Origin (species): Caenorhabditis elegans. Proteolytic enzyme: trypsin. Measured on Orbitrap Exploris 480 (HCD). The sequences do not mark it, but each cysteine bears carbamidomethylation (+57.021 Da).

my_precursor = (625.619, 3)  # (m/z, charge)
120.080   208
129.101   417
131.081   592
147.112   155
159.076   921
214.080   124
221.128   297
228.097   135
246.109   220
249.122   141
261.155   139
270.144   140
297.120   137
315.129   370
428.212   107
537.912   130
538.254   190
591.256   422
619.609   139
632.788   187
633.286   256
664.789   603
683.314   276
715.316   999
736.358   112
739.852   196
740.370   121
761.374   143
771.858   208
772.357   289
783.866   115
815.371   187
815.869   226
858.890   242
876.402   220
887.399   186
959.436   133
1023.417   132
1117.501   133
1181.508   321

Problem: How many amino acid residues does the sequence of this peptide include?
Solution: 17 residues in total.

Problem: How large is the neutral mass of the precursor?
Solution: Result 1873.835 Da; calc: (m/z − 1.00728) × 3.

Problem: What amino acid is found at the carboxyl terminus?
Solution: K, lysine.

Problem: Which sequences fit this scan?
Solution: TGSSLTFSAM[Oxidation]DKEENNK (0.99)

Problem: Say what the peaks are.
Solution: 715.316 = y12^2+, 159.076 = b2, 664.789 = y11^2+, 131.081 = y2^2+, 591.256 = y10^2+, 129.101 = y1-H2O, 315.129 = b4-H2O, 1181.508 = y10, 221.128 = int(TF-CO), 772.357 = y13^2+ M+1, 683.314 = y12-CH4SO^2+, 633.286 = y5, 858.890 = y15^2+, 815.869 = y14^2+ M+1, 876.402 = y7, 246.109 = b3, 771.858 = y13^2+, 120.080 = imm F, 739.852 = y13-CH4SO^2+, 815.371 = y14^2+, 632.788 = y11-CH4SO^2+, 887.399 = y16^2+, 147.112 = y1, 761.374 = y6, 249.122 = int(TF), 261.155 = y2, 619.609 = prec-H2O^3+, 228.097 = b3-H2O, 959.436 = y8-CH4SO, 1117.501 = y10-CH4SO, 428.212 = b5-H2O

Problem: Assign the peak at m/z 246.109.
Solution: What appears at m/z 246.109 is b3, namely the first 3 residues (TGS), charge 1+.

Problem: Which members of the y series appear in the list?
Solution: y1, y2, y5, y6, y7, y10, y11, y12, y13, y14, y15 and y16.

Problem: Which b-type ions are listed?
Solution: b2 and b3.

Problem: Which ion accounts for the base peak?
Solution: m/z 715.316 is identified as y12^2+, representing the last 12 residues (TFSAMDKEENNK), charge 2+.